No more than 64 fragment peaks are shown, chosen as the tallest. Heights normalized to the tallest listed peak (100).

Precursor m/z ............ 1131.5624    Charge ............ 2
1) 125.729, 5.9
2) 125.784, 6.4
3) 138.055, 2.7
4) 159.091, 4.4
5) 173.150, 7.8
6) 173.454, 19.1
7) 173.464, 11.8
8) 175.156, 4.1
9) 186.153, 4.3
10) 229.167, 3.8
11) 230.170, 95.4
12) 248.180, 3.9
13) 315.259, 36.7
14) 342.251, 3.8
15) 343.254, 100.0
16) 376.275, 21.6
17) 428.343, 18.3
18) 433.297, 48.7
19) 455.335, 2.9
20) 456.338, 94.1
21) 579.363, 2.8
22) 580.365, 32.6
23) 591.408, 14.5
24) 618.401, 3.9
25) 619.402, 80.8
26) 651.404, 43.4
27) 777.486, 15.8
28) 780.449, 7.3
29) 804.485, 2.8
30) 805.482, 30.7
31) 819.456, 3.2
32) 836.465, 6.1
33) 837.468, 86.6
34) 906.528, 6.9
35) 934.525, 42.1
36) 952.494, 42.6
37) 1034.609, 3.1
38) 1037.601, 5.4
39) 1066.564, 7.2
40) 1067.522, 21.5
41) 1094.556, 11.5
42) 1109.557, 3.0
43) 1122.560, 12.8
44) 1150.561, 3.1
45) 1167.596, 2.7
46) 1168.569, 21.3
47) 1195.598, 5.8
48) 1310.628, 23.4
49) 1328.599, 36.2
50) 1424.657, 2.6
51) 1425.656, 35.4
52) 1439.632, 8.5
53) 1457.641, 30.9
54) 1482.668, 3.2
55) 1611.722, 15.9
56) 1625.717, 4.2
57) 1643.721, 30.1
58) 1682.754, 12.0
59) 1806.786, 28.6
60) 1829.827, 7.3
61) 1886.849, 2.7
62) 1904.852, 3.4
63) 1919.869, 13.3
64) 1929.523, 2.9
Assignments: 343.254 is b1 | 230.170 is cleaved tag | 456.338 is b2 | 837.468 is y6 | 619.402 is b3 | 433.297 is y2 | 651.404 is y4 | 952.494 is y7 | 934.525 is b5 | 315.259 is a1 | 1328.599 is y10 | 1425.656 is b9 | 580.365 is y3 | 1457.641 is y11 | 805.482 is b4 | 1643.721 is y12 | 1806.786 is y13 | 1310.628 is b8 | 376.275 is y1 | 1067.522 is y8 | 1168.569 is y9 | 428.343 is a2 | 1611.722 is b11 | 777.486 is a4 | 591.408 is a3 | 1919.869 is y14 | 1122.560 is parent-H2O^2+ | 1682.754 is b12 | 1094.556 is b6 | 1439.632 is y11-H2O | 1829.827 is b13 | 780.449 is y5 | 1066.564 is a6 | 906.528 is a5 | 1195.598 is b7 | 159.091 is Imm-W | 1625.717 is y12-H2O | 1482.668 is b10 | 819.456 is y6-H2O | 1150.561 is y9-H2O | 1886.849 is b14
Interpretation: [TMT6plex]-LIYWEC[Carbamidomethyl]TDDGEAFGK[TMT6plex] (firm, 99%)
PTMs: a TMT 6/10/11-plex tag on the N-terminus, carbamidomethylation on C6 and a TMT 6/10/11-plex tag on K15 | Formula: C97[13C]8H154N20[15N]2O31S | Mass error: +1.0 ppm | Explained intensity: 91% | Bonds covered: 14 of 14 | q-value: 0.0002

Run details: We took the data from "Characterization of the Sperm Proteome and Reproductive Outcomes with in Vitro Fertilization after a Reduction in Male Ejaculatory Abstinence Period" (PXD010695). Sample species: Homo sapiens. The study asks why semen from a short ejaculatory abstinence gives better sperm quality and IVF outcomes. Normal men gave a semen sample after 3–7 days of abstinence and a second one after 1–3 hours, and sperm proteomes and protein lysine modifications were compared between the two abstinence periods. Sample details: material: sperm from semen; clinical group: normal. Peptides were produced with trypsin as the protease. Precursors were fragmented using HCD; instrument: Orbitrap Fusion.